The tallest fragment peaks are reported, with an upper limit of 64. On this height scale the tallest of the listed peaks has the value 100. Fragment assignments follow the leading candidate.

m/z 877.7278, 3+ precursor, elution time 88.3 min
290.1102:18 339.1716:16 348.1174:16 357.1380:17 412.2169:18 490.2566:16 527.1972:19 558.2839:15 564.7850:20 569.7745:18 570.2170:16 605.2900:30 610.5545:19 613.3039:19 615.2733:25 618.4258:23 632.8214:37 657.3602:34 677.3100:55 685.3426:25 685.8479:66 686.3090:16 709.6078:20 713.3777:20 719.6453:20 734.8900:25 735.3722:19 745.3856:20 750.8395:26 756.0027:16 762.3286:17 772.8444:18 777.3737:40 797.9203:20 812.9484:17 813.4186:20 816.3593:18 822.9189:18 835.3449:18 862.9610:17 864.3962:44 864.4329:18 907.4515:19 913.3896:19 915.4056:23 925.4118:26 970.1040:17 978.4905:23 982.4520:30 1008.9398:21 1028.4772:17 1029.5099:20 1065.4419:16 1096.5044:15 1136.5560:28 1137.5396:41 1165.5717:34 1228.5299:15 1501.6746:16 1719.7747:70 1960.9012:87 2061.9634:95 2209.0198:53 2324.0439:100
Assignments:
750.84 y12^2
1960.90 y16
2061.96 y17
2209.02 y18
2324.04 y19
570.22 b5
913.39 b8
915.41 y15-H2O^2
1096.50 y18-NH3^2
290.11 b3-H2O
Best candidate: GSYDFTLEAFNSYSEYMQHTIK (0.90)
Modified residues: none | Molecular formula: C119H167N27O39S | Monoisotopic mass: 2630.1635 Da | Mass error: -0.7 ppm | Matched intensity: 26% | Backbone bonds with an ion: 6 of 21 | Protein match: Complement component C8 beta chain (LOC116045616, A0A8D0AA01) | Precursor neutral mass: 2630.162 Da | Order not fixed by the main ion series: G1-Y3, L7-E8, A9-F10, N11-K22
Probably co-isolated: TLQQSVSPVTDNVVSTISDATSDLR, 3+, precursor 878.44. Ions: y4 490.26, b5 558.28, y7 777.37, y8 864.40, y11 1165.57

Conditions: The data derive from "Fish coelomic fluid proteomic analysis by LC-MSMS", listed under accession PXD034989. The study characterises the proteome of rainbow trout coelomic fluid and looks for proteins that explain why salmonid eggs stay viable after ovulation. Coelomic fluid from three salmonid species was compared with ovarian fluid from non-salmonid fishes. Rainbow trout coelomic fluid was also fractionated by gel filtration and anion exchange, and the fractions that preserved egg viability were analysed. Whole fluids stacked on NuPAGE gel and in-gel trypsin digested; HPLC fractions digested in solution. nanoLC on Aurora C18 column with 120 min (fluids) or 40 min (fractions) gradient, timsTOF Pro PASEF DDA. The proteins were cleaved with trypsin. For these measurements the instrument was timsTOF Pro.